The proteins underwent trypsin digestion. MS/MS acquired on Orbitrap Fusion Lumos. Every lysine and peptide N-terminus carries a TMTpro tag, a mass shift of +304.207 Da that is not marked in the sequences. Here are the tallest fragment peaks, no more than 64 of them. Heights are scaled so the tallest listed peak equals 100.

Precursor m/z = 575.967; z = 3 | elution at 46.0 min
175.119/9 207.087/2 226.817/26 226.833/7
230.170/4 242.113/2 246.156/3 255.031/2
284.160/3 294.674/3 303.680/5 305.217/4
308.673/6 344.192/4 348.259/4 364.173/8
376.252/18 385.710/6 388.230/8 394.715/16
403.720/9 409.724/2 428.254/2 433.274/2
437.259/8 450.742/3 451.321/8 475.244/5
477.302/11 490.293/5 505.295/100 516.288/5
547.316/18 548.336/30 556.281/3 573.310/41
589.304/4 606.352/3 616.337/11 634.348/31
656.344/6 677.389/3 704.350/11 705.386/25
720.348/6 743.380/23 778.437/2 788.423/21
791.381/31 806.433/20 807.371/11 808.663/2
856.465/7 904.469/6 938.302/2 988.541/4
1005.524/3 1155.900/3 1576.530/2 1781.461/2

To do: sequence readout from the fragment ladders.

Precursor neutral mass is 1724.879 Da (m/z 575.967, charge state 3+).

y ladder, read from the C-terminal end, beginning with water plus a proton (19.018):
y1 175.119: +156.101 = R
y2 246.156: +71.037 = A
y4 388.230: +142.074 = possibly A + A
y5 516.288: +128.058 = Q
y6 573.310: +57.022 = G
y7 720.348: +147.038 = M(+15.99)
y8 807.371: +87.023 = S
Remaining mass between the last y ion and MH+: 918.52 = a gap that this step does not resolve

Beginning at a proton (1.007), read the b ions from the N-terminus:
b1 376.252: +375.245 = A with the terminal +304.21
b2 433.274: +57.022 = G
b3 490.293: +57.019 = G
b4 547.316: +57.023 = G
b5 634.348: +87.032 = S
b6 705.386: +71.038 = A
b7 806.433: +101.047 = T

Joining the ladders at b 806.433 and y 807.371: 113.09 = L/I

Putting the steps together: AGGGSATLSM(+15.99)GQ[142.074]AR. This is not a full sequence. Any L could be I.

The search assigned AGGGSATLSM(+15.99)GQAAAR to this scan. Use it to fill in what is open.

142.074 Da is AA, whose residues add up to 142.074.
The whole peptide comes to 1724.880 Da, against 1724.879 measured.

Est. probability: 99%
Peak annotations:
175.12: y1
246.16: y2
305.22: whole tag
348.26: a1
376.25: b1
388.23: y4
433.27: b2
490.29: b3
516.29: y5
547.32: b4
556.28: y6-NH3
573.31: y6
606.35: a5
616.34: b5-H2O
634.35: b5
656.34: y7-CH4SO
677.39: a6
705.39: b6
720.35: y7
743.38: y8-CH4SO
778.44: a7
788.42: b7-H2O
806.43: b7
807.37: y8
856.47: y9-CH4SO
988.54: b9-H2O